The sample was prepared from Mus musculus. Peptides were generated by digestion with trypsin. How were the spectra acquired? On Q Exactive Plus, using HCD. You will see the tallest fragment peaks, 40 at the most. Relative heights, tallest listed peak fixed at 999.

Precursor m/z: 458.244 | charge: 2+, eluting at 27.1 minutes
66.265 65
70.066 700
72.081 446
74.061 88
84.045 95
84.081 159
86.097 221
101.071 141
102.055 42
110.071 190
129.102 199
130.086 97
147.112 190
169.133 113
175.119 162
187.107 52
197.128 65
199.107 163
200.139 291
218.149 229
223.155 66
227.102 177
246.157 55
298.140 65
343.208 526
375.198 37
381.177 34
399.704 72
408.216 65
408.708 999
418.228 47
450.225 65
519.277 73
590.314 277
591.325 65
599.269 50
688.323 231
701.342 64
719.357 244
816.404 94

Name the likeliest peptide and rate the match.
VPQ[+0.9840]ATAEAK (confidence 99%)

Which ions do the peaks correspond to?
147.112 = y1 | 218.149 = y2 | 418.228 = y4 | 519.277 = y5 | 590.314 = y6 | 719.357 = y7 | 816.404 = y8 | 408.708 = y8++ | 197.128 = b2 | 129.102 = y1-H2O | 130.086 = y1-NH3 | 200.139 = y2-H2O | 701.342 = y7-H2O | 399.704 = y8-H2O++ | 169.133 = a2 | 199.107 = int PQ[+0.9840]-CO | 227.102 = int PQ[+0.9840] | 298.140 = int PQ[+0.9840]A | 599.269 = int PQ[+0.9840]ATAE | 70.066 = imm(P) | 72.081 = imm(V) | 74.061 = imm(T) | 84.045 = imm(E-H2O) | 84.081 = imm(K-NH3) | 102.055 = imm(E)

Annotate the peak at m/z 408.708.
Ion: y8++. m/z: 408.708. Corresponds to the last 8 residues (PQATAEAK), charge 2+.

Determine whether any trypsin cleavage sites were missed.
No.

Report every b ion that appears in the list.
b2.

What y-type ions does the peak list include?
y1, y2, y4, y5, y6, y7 and y8.